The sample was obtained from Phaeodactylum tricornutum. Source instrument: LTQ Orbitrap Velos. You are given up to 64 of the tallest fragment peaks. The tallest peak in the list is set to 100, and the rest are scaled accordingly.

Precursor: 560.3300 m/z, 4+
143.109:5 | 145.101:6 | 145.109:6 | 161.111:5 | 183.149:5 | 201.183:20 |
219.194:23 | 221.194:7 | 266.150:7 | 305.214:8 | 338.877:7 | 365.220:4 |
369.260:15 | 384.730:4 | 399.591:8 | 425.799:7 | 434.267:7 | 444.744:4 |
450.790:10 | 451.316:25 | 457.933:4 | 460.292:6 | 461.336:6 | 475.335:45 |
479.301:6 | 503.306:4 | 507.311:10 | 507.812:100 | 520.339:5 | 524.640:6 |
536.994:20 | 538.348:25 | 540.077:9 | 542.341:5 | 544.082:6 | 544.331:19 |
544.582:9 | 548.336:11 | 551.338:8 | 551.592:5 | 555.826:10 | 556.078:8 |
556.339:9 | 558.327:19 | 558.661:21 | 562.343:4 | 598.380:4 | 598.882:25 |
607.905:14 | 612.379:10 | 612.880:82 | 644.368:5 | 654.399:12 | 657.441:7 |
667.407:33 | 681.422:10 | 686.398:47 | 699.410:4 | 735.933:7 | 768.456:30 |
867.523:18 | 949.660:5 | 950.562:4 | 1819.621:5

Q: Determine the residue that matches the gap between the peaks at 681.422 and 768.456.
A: The two peaks differ by 87.034; this matches serine (S), residue mass 87.032.

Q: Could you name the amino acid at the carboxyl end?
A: Lysine (K)

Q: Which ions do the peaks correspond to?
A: 451.32 y1 +K(itraq8) | 681.42 y3 +VM | 768.46 y4 +S | 384.73 y4 2+ | 867.52 y5 +V | 434.27 y5 2+ | 369.26 b1 2+ +(itraq8)-K(itraq8) | 612.88 b6 2+ | 686.40 b7 2+ +M(ox) | 735.93 b8 2+ +V | 950.56 y6-CH4SO | 544.33 parent-CH4SO 4+ | 555.83 parent-H2O 4+ | 556.08 parent-NH3 4+ | 305.21 intact tag | 544.58 parent-CH4SO 4+ isotope

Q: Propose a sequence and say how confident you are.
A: (itraq8)-K(itraq8)TGLESM(ox)VSVMK(itraq8) (almost certain, 99%)

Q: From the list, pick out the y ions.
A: y1, y3, y4 and y5.